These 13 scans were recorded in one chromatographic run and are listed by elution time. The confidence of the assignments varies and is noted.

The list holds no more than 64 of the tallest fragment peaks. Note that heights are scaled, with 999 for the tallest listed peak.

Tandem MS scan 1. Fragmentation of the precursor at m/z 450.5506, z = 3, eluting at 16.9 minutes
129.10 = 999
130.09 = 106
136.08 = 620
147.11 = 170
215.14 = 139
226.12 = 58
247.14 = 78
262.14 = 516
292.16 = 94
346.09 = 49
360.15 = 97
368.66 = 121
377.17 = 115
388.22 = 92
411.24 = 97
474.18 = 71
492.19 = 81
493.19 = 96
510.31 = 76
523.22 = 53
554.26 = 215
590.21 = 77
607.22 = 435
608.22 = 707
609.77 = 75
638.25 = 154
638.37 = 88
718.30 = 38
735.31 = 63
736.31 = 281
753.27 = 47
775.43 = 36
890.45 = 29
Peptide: LEGC(+57.02)DHQVHVR (fairly confident)
Precursor error: -0.5 ppm
Bond coverage: 6 of 10
Source protein: UvrABC system protein A (uvrA, A0QYW4)
Protein positions: 355-365
Neutral mass: 1348.630 Da
Residues whose order the peaks leave open: L1-E2, G3-C4, H9-R11
Assignments: 215.14 is a2 | 388.22 is y6^2 | 411.24 is y3 | 510.31 is y4 | 554.26 is y9^2 | 609.77 is y10-H2O^2 | 638.37 is y5 | 775.43 is y6 | 890.45 is y7

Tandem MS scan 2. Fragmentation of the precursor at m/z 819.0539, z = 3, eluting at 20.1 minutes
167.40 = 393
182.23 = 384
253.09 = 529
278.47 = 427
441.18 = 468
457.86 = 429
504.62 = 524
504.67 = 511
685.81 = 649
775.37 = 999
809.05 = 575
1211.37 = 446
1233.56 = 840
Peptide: RVAGSMVASGDMAHATHPNYPER as its M+1 isotope (tentative)
Neutral mass: 2454.140 Da (M+1 peak)
Assignments: 685.81 is b14^2 | 775.37 is y6 | 1233.56 is b13

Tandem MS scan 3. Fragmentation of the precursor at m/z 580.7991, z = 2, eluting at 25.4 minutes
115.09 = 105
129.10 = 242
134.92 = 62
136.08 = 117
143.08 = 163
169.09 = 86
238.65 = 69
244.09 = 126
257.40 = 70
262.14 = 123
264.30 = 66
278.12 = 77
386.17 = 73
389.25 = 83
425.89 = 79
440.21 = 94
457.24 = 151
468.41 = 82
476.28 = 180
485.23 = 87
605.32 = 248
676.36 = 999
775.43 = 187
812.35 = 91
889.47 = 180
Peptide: AAENVAESLTR (confident)
Precursor error: +0.3 ppm
Bond coverage: 7 of 10
Source protein: Single-stranded DNA-binding protein (ssb, Q9AFI5)
Protein positions: 63-73
Neutral mass: 1159.584 Da
Residues whose order the peaks leave open: L9-R11
Assignments: 115.09 is a2 | 143.08 is b2 | 244.09 is internal EN | 386.17 is b4 | 389.25 is y3 | 457.24 is a5 | 476.28 is y4 | 485.23 is b5 | 605.32 is y5 | 676.36 is y6 | 775.43 is y7 | 889.47 is y8

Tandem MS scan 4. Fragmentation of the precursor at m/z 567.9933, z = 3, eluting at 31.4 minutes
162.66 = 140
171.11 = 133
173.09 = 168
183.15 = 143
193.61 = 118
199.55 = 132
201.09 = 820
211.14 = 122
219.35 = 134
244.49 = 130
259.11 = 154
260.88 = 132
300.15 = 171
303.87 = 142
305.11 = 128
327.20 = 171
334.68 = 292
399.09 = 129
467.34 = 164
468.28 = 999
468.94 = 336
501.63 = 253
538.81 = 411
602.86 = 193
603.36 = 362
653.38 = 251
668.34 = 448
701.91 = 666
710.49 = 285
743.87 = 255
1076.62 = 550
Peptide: AEVPTKPVIVHIEGGR (fairly confident)
Precursor error: +0.4 ppm
Bond coverage: 7 of 15
Source protein: Fatty acid synthase (MSMEI_4637, I7GCU8)
Protein positions: 565-580
Neutral mass: 1700.958 Da
Residues whose order the peaks leave open: A1-E2, P7-I9, H11-R16
Assignments: 173.09 is a2 | 201.09 is b2 | 300.15 is b3 | 327.20 is internal PTK | 334.68 is y6^2 | 468.28 is b9^2 | 538.81 is y10^2 | 602.86 is y11^2 | 653.38 is y12^2 | 668.34 is y6 | 701.91 is y13^2 | 1076.62 is y10

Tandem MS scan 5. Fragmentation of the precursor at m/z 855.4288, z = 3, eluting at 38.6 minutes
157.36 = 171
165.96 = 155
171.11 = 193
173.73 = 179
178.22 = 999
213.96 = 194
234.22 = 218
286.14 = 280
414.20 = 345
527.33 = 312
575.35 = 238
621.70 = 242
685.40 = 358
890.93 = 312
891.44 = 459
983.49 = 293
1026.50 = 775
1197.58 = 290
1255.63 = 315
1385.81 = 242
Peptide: AVDAGVSAISVSN(+0.98)HGGNNLDGTPAAIR (leaning)
Neutral mass: 2563.265 Da
Assignments: 171.11 is b2 | 286.14 is b3 | 414.20 is b5 | 527.33 is y5 | 685.40 is y7 | 890.93 is y18^2 | 891.44 is y18^2 isotope | 1026.50 is y21^2 | 1197.58 is y25^2 | 1255.63 is y13

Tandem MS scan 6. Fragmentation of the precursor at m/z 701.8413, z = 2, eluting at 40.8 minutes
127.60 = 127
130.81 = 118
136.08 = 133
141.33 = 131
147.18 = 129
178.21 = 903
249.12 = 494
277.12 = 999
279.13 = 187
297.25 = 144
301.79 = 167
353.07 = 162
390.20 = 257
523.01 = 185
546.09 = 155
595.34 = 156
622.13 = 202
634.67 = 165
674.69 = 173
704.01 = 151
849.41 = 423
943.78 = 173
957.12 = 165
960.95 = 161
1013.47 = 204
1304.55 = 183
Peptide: FELYC(+57.02)TQIAEK as its M+1 isotope (tentative)
Neutral mass: 1401.668 Da (M+1 peak)
Assignments: 136.08 is Y immonium | 249.12 is a2 | 277.12 is b2 | 390.20 is b3 | 849.41 is y7

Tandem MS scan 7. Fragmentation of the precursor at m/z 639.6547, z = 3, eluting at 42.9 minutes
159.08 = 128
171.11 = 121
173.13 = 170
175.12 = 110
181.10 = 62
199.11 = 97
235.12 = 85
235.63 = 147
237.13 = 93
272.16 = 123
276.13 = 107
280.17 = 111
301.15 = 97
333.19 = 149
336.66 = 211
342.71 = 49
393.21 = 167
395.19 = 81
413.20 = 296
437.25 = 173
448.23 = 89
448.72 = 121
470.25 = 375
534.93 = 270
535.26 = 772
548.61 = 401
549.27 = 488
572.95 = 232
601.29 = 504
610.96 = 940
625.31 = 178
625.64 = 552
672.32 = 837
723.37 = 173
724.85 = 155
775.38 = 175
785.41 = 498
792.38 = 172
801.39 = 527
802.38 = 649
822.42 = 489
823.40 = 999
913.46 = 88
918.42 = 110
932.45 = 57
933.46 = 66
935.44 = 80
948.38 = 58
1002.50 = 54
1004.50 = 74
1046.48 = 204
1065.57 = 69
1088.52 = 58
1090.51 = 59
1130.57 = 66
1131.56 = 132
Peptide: TGIPTVDVGAAQLAMHSAR, carrying a sodium ion in place of a proton (+21.982 Da) at an undetermined site (fairly confident)
Source protein: Probable M18 family aminopeptidase 2 (apeB, I7FLC6)
Protein positions: 381-399
Neutral mass: 1915.942 Da
Assignments: 159.08 is b2 | 175.12 is y1 | 235.63 is y4^2 | 272.16 is b3 | 301.15 is y5^2 | 333.19 is y3 | 336.66 is y6^2 | 393.21 is y7^2 | 448.23 is y8-H2O^2 | 448.72 is y8-NH3^2 | 470.25 is y4 | 549.27 is y16^3 | 601.29 is y5 | 672.32 is y6 | 785.41 is y7 | 823.40 is y16^2 | 913.46 is y8 | 933.46 is b10 | 1004.50 is b11

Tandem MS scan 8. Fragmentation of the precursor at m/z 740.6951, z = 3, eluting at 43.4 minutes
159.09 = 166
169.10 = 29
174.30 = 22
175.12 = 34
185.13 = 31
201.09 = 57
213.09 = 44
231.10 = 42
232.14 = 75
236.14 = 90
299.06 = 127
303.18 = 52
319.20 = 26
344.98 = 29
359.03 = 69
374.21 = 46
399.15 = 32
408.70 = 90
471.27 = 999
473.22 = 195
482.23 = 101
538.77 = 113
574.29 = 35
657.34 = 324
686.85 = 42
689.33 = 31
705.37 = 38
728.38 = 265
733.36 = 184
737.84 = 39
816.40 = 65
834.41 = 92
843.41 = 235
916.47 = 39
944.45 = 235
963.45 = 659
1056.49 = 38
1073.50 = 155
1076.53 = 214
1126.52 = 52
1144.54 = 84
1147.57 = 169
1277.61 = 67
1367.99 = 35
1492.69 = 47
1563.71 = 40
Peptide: (+57.02)-LRDAGYTELAETDAWPAAGR (leaning)
Neutral mass: 2219.063 Da
Assignments: 159.09 is W immonium | 169.10 is internal PA | 175.12 is y1 | 185.13 is internal LA | 201.09 is internal AE | 213.09 is internal TE-H2O | 231.10 is internal TE | 232.14 is y2 | 236.14 is y5^2 | 303.18 is y3 | 374.21 is y4 | 408.70 is b7-H2O^2 | 471.27 is y5 | 473.22 is b8-H2O^2 | 482.23 is b8^2 | 538.77 is b9^2 | 574.29 is b10^2 | 657.34 is y6 | 689.33 is b12^2 | 705.37 is a6 | 728.38 is y7 | 733.36 is b6 | 737.84 is b13-H2O^2 | 816.40 is b7-H2O | 834.41 is b7 | 843.41 is y8 | 944.45 is y9 | 963.45 is b8 | 1073.50 is y10 | 1076.53 is b9 | 1126.52 is y11-H2O | 1144.54 is y11 | 1147.57 is b10 | 1492.69 is b13 | 1563.71 is b14

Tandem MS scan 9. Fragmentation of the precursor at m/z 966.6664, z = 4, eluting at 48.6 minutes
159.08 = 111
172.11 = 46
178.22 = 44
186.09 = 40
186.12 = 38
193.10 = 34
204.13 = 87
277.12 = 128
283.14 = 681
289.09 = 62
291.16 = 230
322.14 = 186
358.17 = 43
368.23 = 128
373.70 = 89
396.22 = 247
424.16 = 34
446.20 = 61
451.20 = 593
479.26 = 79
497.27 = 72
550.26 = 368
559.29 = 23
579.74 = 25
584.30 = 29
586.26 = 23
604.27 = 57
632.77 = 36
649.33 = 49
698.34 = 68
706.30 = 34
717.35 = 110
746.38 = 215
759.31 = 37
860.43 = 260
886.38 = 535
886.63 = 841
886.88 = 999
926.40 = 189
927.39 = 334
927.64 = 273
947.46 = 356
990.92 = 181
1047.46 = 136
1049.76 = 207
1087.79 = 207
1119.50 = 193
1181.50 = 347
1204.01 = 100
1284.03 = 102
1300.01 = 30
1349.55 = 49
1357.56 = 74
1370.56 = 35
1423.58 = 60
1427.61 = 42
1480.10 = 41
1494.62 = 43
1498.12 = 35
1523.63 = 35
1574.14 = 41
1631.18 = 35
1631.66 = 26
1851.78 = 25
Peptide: no peptide assigned
Neutral mass: 3862.636 Da

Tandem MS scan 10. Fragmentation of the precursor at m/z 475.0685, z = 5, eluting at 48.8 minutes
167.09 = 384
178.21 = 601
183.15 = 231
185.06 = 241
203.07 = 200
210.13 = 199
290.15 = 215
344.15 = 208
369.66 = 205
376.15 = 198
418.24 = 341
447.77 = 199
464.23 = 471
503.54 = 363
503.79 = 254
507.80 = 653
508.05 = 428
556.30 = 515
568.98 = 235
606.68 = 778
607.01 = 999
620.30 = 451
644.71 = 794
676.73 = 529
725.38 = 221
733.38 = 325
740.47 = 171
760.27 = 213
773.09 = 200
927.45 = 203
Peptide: IDDPILRVPQLAIH(+57.02)LSDDRK (tentative)
Neutral mass: 2370.306 Da
Assignments: 344.15 is b3 | 418.24 is y3 | 464.23 is y7^2 | 556.30 is y9^2 | 568.98 is y14^3 | 606.68 is y15^3 | 607.01 is y15^3 isotope | 620.30 is y5 | 676.73 is y17^3 | 725.38 is y12^2 | 733.38 is y6 | 927.45 is y7

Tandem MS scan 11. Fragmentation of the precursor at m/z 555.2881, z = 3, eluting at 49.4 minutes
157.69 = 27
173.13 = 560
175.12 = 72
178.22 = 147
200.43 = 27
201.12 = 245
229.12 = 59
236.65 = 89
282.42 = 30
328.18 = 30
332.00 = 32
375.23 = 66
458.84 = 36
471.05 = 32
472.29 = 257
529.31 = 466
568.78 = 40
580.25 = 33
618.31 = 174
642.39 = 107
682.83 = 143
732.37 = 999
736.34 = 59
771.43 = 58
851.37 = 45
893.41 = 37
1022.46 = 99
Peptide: TVVEVEVDEIGPSLR + a sodium ion in place of a proton (+21.982 Da) (site open) (fairly confident)
Source protein: Single-stranded DNA-binding protein (ssb, Q9AFI5)
Protein positions: 97-111
Neutral mass: 1662.842 Da
Assignments: 173.13 is a2 | 175.12 is y1 | 201.12 is b2 | 229.12 is internal VE | 236.65 is y4^2 | 328.18 is internal VVE | 375.23 is y3 | 472.29 is y4 | 529.31 is y5 | 568.78 is y10^2 | 618.31 is y11^2 | 642.39 is y6 | 682.83 is y12^2 | 732.37 is y13^2 | 771.43 is y7 | 893.41 is b8 | 1022.46 is b9

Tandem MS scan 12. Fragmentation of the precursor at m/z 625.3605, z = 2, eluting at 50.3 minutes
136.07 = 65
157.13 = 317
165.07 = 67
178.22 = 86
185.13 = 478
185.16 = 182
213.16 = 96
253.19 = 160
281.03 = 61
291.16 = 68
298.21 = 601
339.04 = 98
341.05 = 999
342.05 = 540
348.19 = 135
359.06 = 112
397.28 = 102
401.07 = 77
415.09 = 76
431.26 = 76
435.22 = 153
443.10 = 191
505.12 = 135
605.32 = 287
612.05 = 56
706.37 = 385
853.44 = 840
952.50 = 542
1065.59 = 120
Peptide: ALIVFTGLSGSGK (confident)
Precursor error: -1.1 ppm
Bond coverage: 8 of 12
Source protein: UvrABC system protein A (uvrA, A0QYW4)
Protein positions: 26-38
Neutral mass: 1248.706 Da
Residues whose order the peaks leave open: A1-L2, G7-L8, S11-K13
Assignments: 157.13 is a2 | 185.13 is b2 | 185.16 is internal IV-CO | 213.16 is internal IV | 291.16 is y3 | 298.21 is b3 | 348.19 is y4 | 397.28 is b4 | 435.22 is y5 | 605.32 is y7 | 706.37 is y8 | 853.44 is y9 | 952.50 is y10 | 1065.59 is y11

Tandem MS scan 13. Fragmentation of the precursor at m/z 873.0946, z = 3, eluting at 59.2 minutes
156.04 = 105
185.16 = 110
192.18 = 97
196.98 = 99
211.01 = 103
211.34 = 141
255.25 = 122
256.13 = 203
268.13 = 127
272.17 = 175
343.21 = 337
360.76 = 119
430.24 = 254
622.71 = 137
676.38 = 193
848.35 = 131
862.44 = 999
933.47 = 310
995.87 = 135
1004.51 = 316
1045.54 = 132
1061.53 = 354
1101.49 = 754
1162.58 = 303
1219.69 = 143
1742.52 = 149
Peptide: GFDLMTHDLAPSAVTGAAGEFVSAPR (fairly confident)
Precursor error: -0.9 ppm
Bond coverage: 10 of 25
Source protein: Probable M18 family aminopeptidase 2 (apeB, I7FLC6)
Protein positions: 199-224
Neutral mass: 2616.262 Da
Residues whose order the peaks leave open: G1-A10, P11-V14, G19-E20, F21-V22, P25-R26
Assignments: 256.13 is internal APS | 272.17 is y2 | 343.21 is y3 | 430.24 is y4 | 676.38 is y6 | 862.44 is y8 | 933.47 is y9 | 1004.51 is y10 | 1061.53 is y11 | 1101.49 is b10 | 1162.58 is y12

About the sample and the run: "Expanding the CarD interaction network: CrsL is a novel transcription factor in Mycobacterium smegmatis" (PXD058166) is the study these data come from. This sample is of Mycolicibacterium smegmatis origin. FLAG pull-downs were used to find interaction partners of the essential transcription factor CarD and of ApeB in Mycobacterium smegmatis. Eluates from CarD-FLAG, ApeB-FLAG and untagged wild-type strains were analysed at exponential and stationary growth phase, one run each. The sample: material: cells; genotype: ApeB-FLAG; treatment: anhydrotetracycline induction; dose: 10 ng/mL anhydrotetracycline; time: exponential phase (6 h); medium: Middlebrook 7H9 with 0.2% glycerol and 0.05% Tween 80; extract: anti-FLAG immunoprecipitation eluate. The digestion used trypsin. Run on Orbitrap Fusion Lumos, fragmented with HCD.